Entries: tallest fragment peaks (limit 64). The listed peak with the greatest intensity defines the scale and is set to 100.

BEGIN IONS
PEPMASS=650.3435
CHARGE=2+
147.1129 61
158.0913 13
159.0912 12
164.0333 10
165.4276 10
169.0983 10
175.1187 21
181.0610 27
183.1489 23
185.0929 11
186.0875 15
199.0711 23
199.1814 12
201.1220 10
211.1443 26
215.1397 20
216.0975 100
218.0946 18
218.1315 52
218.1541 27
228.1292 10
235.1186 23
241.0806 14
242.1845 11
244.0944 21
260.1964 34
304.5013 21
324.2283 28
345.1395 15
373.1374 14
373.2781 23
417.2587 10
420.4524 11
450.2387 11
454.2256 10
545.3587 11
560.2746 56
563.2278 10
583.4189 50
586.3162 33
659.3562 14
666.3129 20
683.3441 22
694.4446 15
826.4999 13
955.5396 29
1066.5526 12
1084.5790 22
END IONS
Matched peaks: 147.1129 -> y1 +K, 260.1964 -> y2 +I, 373.2781 -> y3 +I, 583.4189 -> y5 +PI, 826.4999 -> y7 +DQ, 955.5396 -> y8 +E, 1084.5790 -> y9 +E, 216.0975 -> b2 +SQ, 345.1395 -> b3 +E, 242.1845 -> y2-H2O, 694.4446 -> y6-NH3, 199.0711 -> b2-NH3, 324.2283 -> int. PII, 373.1374 -> int. EDQ, 454.2256 -> int. DQPI
Likeliest peptide: SQEEDQPIIIK (0.99)
Calculated monoisotopic mass: 1298.6718 Da
Precursor mass error: +0.5 ppm
Backbone bonds with an ion: 7 of 10
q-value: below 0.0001
Protein: Biorientation of chromosomes in cell division protein 1-like 1 (BOD1L1, Q8NFC6)
Taxon: Homo sapiens
Neutral mass: 1298.672 Da

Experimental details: Sample source (organism): Homo sapiens. Sample conditions: material: cells; extract: streptavidin pull-down of biotinylated proteins. Proteins were proteolysed with trypsin. The spectra were recorded on Q Exactive HF. Fragment m/z values are singly charged equivalents where a charge could be assigned, and as recorded otherwise.